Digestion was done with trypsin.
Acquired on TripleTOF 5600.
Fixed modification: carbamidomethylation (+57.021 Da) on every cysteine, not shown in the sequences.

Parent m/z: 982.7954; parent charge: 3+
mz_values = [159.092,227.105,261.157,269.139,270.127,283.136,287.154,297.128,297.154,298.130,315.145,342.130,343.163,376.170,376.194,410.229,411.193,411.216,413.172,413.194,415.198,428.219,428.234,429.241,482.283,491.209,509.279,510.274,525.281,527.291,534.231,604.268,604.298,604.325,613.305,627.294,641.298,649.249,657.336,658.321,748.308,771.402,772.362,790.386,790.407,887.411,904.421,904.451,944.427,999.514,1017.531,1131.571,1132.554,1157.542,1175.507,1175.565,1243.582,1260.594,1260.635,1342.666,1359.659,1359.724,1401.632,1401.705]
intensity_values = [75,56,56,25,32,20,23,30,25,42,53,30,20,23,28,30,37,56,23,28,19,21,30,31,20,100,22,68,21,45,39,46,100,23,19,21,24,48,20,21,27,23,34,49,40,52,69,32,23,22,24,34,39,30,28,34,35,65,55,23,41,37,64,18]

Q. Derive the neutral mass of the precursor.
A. 2945.364 Da, i.e. (m/z − 1.00728) × 3.

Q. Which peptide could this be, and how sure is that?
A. QWIVFDGDVDPEWVENLNSVLDDNK
Estimated probability: 99%

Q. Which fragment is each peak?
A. 261.157: y2+, 491.209: y4+, 604.298: y5+, 790.386: y7+, 904.451: y8+, 1017.531: y9+, 1131.571: y10+, 1260.594: y11+, 1359.659: y12+, 315.145: b2+, 428.234: b3+, 527.291: b4+, 1401.632: b12+, 887.411: y8-NH3+, 999.514: y9-H2O+, 1243.582: y11-NH3+, 1342.666: y12-NH3+, 509.279: b4-H2O+, 510.274: b4-NH3+, 657.336: b5-NH3+, 772.362: b6-NH3+, 944.427: b8-NH3+, 1157.542: b10-H2O+, 287.154: a2+, 342.130: int DPE, 343.163: int VEN, 415.198: int EWV, 159.092: immonium W